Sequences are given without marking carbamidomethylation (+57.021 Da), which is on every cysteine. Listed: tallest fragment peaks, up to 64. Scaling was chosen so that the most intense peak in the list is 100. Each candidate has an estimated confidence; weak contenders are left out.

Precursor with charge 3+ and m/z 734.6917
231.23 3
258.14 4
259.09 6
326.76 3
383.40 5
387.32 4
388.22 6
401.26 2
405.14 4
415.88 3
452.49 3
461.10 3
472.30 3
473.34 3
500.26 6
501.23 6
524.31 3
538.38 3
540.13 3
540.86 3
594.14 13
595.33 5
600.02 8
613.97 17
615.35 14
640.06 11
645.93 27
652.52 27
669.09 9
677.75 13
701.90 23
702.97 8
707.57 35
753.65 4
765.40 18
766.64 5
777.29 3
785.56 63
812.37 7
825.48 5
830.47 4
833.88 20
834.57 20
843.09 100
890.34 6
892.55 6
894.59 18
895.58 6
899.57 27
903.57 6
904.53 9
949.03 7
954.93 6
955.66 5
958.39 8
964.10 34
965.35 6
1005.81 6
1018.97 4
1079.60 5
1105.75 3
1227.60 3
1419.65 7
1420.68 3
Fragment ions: b2-H2O at 258.14; b2-NH3 at 259.09; y6²⁺ at 326.76; b3-NH3 at 388.22; y3 at 401.26; b3 at 405.14; b4-H2O at 500.26; b4-NH3 at 501.23; y4 at 538.38; y16-H2O³⁺ at 594.14; y11²⁺ at 613.97; b5-H2O at 615.35; b11-H2O²⁺ at 645.93; y6 at 652.52; y12-H2O²⁺ at 669.09; y12²⁺ at 677.75; y7 at 765.40; y14²⁺ at 785.56; b7-H2O at 830.47; y15-H2O²⁺ at 833.88; y15²⁺ at 843.09; y8 at 894.59; y8+i at 895.58; y16²⁺ at 899.57; b8-H2O or b17²⁺ at 958.39; y17²⁺ at 964.10; y10 at 1079.60; b12-H2O at 1419.65; b12-H2O+i at 1420.68
Possible identities:
1. QFELDTNQM[Oxidation]NAEIGGHILR [99%]
PTMs: oxidation on M9; Explained intensity: 67%; Backbone bonds with an ion: 12 of 18; Source protein: Probable tRNA sulfurtransferase (thiI, O34595); Protein positions: 116-134; Species: Bacillus subtilis; Neutral mass: 2201.053 Da; Order not shown by the fragments: Q1-F2, T6-N7, N10-A11, I17-R19

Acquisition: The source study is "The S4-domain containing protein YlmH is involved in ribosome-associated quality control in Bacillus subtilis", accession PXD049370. Taxon: Bacillus subtilis subsp. subtilis str. 168. The study looks for new ribosome rescue factors in Bacillus subtilis and identifies YlmH as a ribosome-associated quality control factor. Proteomics of anti-FLAG pull-downs (YlmH-FLAG, other tagged proteins and an untagged control) confirmed that YlmH co-purifies with 50S ribosomal subunit proteins. The sample: strain: 168; material: cells; medium: LB; extract: anti-FLAG affinity pull-down, in-gel tryptic digest. Digest: trypsin. Spectra from Q Exactive Plus. Low-resolution MS/MS; allow 0.5 m/z on fragment masses.